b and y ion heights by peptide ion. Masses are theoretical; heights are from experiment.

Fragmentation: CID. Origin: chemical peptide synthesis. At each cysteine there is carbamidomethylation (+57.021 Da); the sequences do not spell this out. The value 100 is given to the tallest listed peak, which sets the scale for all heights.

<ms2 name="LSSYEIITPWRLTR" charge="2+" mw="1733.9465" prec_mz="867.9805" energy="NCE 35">
<mz>1560.842 1459.794 1346.710 1284.742 1190.609 1155.700 1042.616 929.532 907.477 828.484 811.438 806.429 780.925 767.922 731.431 730.401 724.406 693.345 642.875 580.261 578.353 545.352 521.811 465.269 451.219 389.251 276.167</mz>
<intensity>21 3 8 4 2 6 15 24 4 37 100 7 3 22 7 1 15 13 15 17 70 7 7 5 3 7 2</intensity>
<ion>"b13" "b12" "b11" "y10" "b10" "y9" "y8" "y7" "b8" "y6" "y13++" "b7" "b13++" "y12++" "y5" "b12++" "y11++" "b6" "y10++" "b5" "y9++" "y4" "y8++" "y7++" "b4" "y3" "y2"</ion>
</ms2>

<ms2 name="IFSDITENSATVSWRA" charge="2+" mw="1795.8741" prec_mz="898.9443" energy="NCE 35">
<mz>1551.733 1536.729 1449.697 1365.653 1334.670 1278.621 1221.586 1179.553 1120.538 1078.505 1007.468 991.496 920.436 877.453 854.420 842.402 806.393 790.421 768.868 719.383 677.350 667.839 618.336 576.303 519.267 463.219 432.235</mz>
<intensity>3 5 2 4 4 23 38 6 15 8 5 20 4 16 21 7 7 14 4 44 3 2 22 8 100 5 10</intensity>
<ion>"b14" "y14" "y13" "b13" "y12" "b12" "y11" "b11" "y10" "b10" "b9" "y9" "b8" "y8" "b15++" "y15++" "b7" "y7" "y14++" "y6" "b6" "y12++" "y5" "b5" "y4" "b4" "y3"</ion>
</ms2>

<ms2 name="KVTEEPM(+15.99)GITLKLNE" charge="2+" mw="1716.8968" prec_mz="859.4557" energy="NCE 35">
<mz>1589.809 1490.741 1456.808 1389.693 1343.724 1260.650 1215.629 1131.608 1102.545 1034.555 1001.497 888.413 887.520 831.392 830.498 795.408 785.929 745.874 728.908 717.414 684.356 672.366 630.829 616.366 608.318 587.304 566.308 551.776 503.282 458.261 415.753 375.187</mz>
<intensity>4 17 4 6 21 15 43 85 19 2 40 6 13 15 4 43 100 4 77 38 6 11 4 15 4 36 4 4 30 9 4 6</intensity>
<ion>"y14" "y13" "b13" "y12" "b12" "y11" "b11" "y10" "b10" "y9" "b9" "b8" "y8" "b7" "y7" "y14++" "b14++" "y13++" "b13++" "y6" "b6" "b12++" "y11++" "y5" "b11++" "b5" "y10++" "b10++" "y4" "b4" "y7++" "y3"</ion>
</ms2>

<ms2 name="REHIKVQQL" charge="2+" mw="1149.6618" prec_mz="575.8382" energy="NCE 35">
<mz>994.568 891.516 865.525 763.457 728.466 664.389 615.382 536.294 510.291 497.788 487.287 446.262 423.210 388.219 382.232 364.737 332.698 308.195 286.151 268.651 260.160</mz>
<intensity>3 67 7 93 13 76 49 100 83 7 21 23 28 35 6 3 1 2 15 2 23</intensity>
<ion>"y8" "b7" "y7" "b6" "y6" "b5" "y5" "b4" "b8++" "y8++" "y4" "b7++" "b3" "y3" "b6++" "y6++" "b5++" "y5++" "b2" "b4++" "y2"</ion>
</ms2>

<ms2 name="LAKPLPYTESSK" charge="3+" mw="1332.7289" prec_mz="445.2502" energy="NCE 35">
<mz>1021.520 811.383 783.476 714.330 620.413 610.830 575.311 551.267 523.360 511.264 507.287 450.219 410.276 406.195 392.242 321.177 313.223 310.710 276.137 262.184 234.145 185.128 157.115 147.113</mz>
<intensity>4 12 10 38 2 60 52 90 61 2 7 17 6 100 78 13 4 80 18 12 2 15 7 2</intensity>
<ion>"y9" "y7" "b7" "y6" "b6" "y11++" "y10++" "y5" "b5" "y9++" "b9++" "y4" "b4" "y7++" "b7++" "y3" "b3" "b6++" "y5++" "b5++" "y2" "b2" "b3++" "y1"</ion>
</ms2>

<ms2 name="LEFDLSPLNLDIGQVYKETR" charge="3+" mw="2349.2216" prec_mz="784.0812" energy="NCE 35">
<mz>1119.076 1054.555 981.021 923.495 866.965 823.449 774.923 705.345 661.359 618.313 505.229 390.202 243.134</mz>
<intensity>2 100 22 21 64 49 1 5 1 7 4 2 5</intensity>
<ion>"y19++" "y18++" "y17++" "y7" "y15++" "y14++" "y13++" "b6" "y11++" "b5" "b4" "b3" "b2"</ion>
</ms2>

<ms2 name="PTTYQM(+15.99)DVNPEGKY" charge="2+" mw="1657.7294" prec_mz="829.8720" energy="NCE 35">
<mz>1561.684 1460.636 1359.589 1349.568 1292.546 1196.525 1163.504 1068.467 1066.451 952.408 921.431 853.340 806.404 781.346 739.335 738.313 730.822 707.336 680.298 598.766 593.293 591.277 496.240 463.219 367.198 310.176 300.155</mz>
<intensity>1 12 10 13 27 19 3 30 81 33 30 38 24 5 38 33 16 50 4 3 100 9 3 5 23 5 2</intensity>
<ion>"y13" "y12" "y11" "b12" "b11" "y10" "b10" "y9" "b9" "b8" "y8" "b7" "y7" "y13++" "b13++" "b6" "y12++" "y6" "y11++" "y10++" "y5" "b5" "y4" "b4" "y3" "y2" "b3"</ion>
</ms2>

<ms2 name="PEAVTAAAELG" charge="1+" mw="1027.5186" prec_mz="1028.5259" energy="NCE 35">
<mz>953.494 840.410 711.367 640.330 632.325 569.293 498.256 397.208 298.140</mz>
<intensity>100 64 19 13 2 7 3 5 2</intensity>
<ion>"b10" "b9" "b8" "b7" "y7" "b6" "b5" "b4" "b3"</ion>
</ms2>

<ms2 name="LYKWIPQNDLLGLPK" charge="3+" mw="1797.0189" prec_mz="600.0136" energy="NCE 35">
<mz>1094.620 997.568 929.524 869.509 842.975 801.466 777.938 761.443 755.466 721.396 704.413 697.396 692.885 640.439 636.343 591.329 579.801 547.814 527.355 522.287 499.287 465.266 435.258 414.271 405.250 401.237 357.250 277.155 244.166</mz>
<intensity>3 2 2 19 18 2 12 67 10 4 73 8 6 11 6 7 6 100 13 3 2 7 3 11 2 2 2 4 8</intensity>
<ion>"y10" "y9" "b7" "y8" "y14++" "b6" "b13++" "y13++" "y7" "b12++" "b5" "y12++" "b11++" "y6" "b10++" "b4" "b9++" "y10++" "y5" "b8++" "y9++" "b7++" "y8++" "y4" "b3" "b6++" "y3" "b2" "y2"</ion>
</ms2>

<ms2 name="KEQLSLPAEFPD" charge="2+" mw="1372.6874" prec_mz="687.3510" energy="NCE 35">
<mz>1245.600 1143.604 996.536 988.499 875.415 867.493 796.456 788.383 699.404 675.298 620.832 586.320 578.246 572.306 507.209 499.287 498.772 386.203 378.166 231.098</mz>
<intensity>2 100 39 2 9 8 3 14 53 59 11 13 1 6 2 8 1 1 24 37</intensity>
<ion>"y11" "b10" "b9" "y9" "y8" "b8" "b7" "y7" "b6" "y6" "b11++" "b5" "y5" "b10++" "y4" "b4" "b9++" "b3" "y3" "y2"</ion>
</ms2>

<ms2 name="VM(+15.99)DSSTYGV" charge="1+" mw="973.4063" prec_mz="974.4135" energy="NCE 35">
<mz>875.345 857.335 800.313 728.310 637.250 613.283 536.202 526.251 449.170 362.138</mz>
<intensity>13 31 100 10 16 2 13 5 8 4</intensity>
<ion>"y8" "b8" "b7" "y7" "b6" "y6" "b5" "y5" "b4" "b3"</ion>
</ms2>

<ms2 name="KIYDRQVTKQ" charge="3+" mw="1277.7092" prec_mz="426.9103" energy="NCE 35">
<mz>1004.552 874.474 575.814 566.827 520.277 519.272 502.780 452.256 437.741 405.250 380.227 376.219 338.692 275.171 242.186 147.076</mz>
<intensity>3 1 100 29 16 83 7 1 8 3 52 2 1 1 2 12</intensity>
<ion>"b8" "y7" "y9++" "b9++" "b4" "y8++" "b8++" "b7++" "y7++" "b3" "y6++" "y3" "b5++" "y2" "b2" "y1"</ion>
</ms2>